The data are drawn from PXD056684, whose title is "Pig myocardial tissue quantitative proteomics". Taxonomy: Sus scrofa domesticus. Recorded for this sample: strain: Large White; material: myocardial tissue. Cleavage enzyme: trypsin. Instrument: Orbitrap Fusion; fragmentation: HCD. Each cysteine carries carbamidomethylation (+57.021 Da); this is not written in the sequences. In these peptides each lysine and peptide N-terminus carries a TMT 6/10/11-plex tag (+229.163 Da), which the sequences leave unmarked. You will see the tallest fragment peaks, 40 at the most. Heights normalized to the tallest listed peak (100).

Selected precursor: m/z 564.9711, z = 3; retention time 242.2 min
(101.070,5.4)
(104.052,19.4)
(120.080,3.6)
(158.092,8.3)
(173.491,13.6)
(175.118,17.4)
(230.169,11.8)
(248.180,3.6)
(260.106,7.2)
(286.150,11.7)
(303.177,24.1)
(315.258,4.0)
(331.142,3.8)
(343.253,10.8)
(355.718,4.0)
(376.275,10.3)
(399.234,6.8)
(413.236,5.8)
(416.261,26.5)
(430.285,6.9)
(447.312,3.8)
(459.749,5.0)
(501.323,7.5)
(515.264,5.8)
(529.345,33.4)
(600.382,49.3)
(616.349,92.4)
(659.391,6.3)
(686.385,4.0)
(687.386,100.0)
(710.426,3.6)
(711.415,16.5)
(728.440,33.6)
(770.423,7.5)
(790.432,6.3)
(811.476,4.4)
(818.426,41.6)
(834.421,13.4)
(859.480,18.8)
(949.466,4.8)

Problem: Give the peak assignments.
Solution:
175.118 → y1 +R
303.177 → y3 +GA
416.261 → y4 +L
529.345 → y5 +L
600.382 → y6 +A
728.440 → y7 +Q
859.480 → y8 +M
343.253 → b1 +I
430.285 → b2 +S
501.323 → b3 +A
616.349 → b4 +D
687.386 → b5 +A
834.421 → b6 +M(+15.99)
158.092 → y1-NH3
286.150 → y3-NH3
399.234 → y4-NH3
711.415 → y7-NH3
770.423 → b6-CH4SO
315.258 → a1
659.391 → a5
260.106 → internal MQ
331.142 → internal MQA
101.070 → imm. Q
104.052 → imm. M
230.169 → intact tag

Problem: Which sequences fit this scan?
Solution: ISADAM(+15.99)MQALLGAR
Reliability: 98%

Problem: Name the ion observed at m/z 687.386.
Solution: m/z 687.386, ion b5, the first 5 residues (ISADA), charge 1+.